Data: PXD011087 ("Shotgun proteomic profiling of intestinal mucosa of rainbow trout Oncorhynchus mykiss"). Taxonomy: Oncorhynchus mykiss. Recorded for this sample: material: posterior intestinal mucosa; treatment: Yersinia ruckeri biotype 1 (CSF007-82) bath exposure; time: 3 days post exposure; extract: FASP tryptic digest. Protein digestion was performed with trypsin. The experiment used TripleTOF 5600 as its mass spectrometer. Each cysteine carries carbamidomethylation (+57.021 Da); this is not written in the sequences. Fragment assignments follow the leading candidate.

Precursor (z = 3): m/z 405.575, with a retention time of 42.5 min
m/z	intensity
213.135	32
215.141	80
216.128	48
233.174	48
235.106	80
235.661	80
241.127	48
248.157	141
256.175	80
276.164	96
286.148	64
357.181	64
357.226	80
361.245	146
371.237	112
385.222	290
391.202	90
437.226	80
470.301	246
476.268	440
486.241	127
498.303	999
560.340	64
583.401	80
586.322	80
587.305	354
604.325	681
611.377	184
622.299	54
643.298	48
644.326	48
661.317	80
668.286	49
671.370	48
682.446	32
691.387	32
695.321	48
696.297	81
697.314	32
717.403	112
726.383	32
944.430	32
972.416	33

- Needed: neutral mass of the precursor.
  A neutral mass of 1213.703 Da follows from (m/z − 1.00728) × 3.

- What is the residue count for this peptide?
  It has 10 residues.

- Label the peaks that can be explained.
  248.157 y2 +TK | 361.245 y3 +L | 476.268 y4 +D | 604.325 y5 +Q | 717.403 y6 +I | 256.175 b2 +VR | 385.222 b3 +E | 498.303 b4 +I | 611.377 b5 +I | 586.322 y5-H2O | 587.305 y5-NH3 | 357.226 a3 | 286.148 int RE

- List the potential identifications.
  VREIIQDLTK
Certainty: firm, 99%

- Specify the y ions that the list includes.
  y2, y3, y4, y5 and y6.

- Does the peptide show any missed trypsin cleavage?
  1, on the C-terminal side of R2.